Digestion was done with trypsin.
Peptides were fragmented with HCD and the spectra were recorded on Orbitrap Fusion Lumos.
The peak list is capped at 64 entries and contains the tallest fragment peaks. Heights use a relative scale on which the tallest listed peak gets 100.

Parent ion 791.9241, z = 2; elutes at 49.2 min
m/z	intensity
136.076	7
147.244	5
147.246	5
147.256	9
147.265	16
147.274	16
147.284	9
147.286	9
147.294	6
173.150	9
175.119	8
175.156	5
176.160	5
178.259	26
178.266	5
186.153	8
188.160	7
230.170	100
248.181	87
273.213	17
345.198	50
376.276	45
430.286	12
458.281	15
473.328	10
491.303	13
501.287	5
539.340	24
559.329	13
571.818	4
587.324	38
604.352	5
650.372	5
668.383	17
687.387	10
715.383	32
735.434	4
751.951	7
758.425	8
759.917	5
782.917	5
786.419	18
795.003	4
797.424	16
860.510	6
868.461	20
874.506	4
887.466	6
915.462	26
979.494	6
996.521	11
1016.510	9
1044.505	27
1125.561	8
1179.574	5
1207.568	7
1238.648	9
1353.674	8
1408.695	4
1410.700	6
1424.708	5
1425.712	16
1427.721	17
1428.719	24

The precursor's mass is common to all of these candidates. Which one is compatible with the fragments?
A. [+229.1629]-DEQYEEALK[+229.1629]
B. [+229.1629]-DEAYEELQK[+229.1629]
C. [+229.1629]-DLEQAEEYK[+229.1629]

C. How many b and y ions match? 4 for A, 4 for B and 16 for C.

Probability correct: 99%
Labelled peaks: 136.076 immonium Y | 230.170 whole tag | 345.198 b1 | 376.276 y1 | 430.286 a2 | 458.281 b2 | 539.340 y2 | 559.329 a3 | 587.324 b3 | 650.372 y3-H2O | 668.383 y3 | 687.387 a4 | 715.383 b4 | 758.425 a5 | 782.917 parent-H2O^2 | 786.419 b5 | 797.424 y4 | 868.461 y5 | 887.466 a6 | 915.462 b6 | 979.494 y6-NH3 | 996.521 y6 | 1016.510 a7 | 1044.505 b7 | 1125.561 y7 | 1179.574 a8 | 1207.568 b8 | 1238.648 y8